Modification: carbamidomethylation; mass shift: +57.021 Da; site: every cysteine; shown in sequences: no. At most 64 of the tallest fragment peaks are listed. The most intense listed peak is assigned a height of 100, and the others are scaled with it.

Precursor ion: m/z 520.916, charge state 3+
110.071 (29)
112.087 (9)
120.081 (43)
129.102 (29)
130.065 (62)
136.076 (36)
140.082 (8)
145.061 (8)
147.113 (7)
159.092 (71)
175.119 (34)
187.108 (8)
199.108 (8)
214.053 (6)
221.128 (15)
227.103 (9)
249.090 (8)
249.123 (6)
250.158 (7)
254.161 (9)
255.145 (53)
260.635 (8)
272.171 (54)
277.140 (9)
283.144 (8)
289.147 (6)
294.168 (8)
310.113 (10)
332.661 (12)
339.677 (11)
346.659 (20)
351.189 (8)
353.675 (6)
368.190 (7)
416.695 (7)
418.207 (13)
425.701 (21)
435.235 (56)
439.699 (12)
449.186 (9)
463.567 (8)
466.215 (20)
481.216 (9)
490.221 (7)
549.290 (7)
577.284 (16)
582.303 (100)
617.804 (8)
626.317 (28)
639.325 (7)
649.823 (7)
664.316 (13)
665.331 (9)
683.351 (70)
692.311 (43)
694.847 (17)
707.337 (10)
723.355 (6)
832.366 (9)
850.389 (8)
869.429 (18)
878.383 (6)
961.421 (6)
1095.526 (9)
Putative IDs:
- DGHRPEWTFYPR - near certain
Mods: none; Calculated mass: 1559.7270 Da; Order not fixed by the main ion series: P5-E6
Fragment assignments:
582.30: y4
159.09: Imm-W
683.35: y5
435.24: y3
272.17: y2
255.15: y2-NH3
120.08: Imm-F
692.31: b6
136.08: Imm-Y
175.12: y1
110.07: Imm-H
626.32: y9(2+)
346.66: b6(2+)
466.22: b4
869.43: y6
694.85: y10(2+)
221.13: internal TF-CO
418.21: y3-NH3
664.32: a6
439.70: b7(2+)
310.11: b3
1095.53: y8
227.10: internal PE
112.09: Imm-R-NH3
449.19: b4-NH3
481.22: b8-H2O(2+)
254.16: y2-H2O
283.14: y4-NH3(2+)
463.57: y10(3+)
617.80: y9-NH3(2+)
294.17: internal HR
351.19: internal GHR
145.06: a2
199.11: internal PE-CO
850.39: a7
490.22: b8(2+)
723.36: y11(2+)
878.38: b7
249.12: internal TF
961.42: b8-H2O

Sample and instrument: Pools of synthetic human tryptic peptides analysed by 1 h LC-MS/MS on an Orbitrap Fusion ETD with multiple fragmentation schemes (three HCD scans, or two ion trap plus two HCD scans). Recorded for this sample: run type: standard. Fragmented by HCD. The peptides are synthetic standards.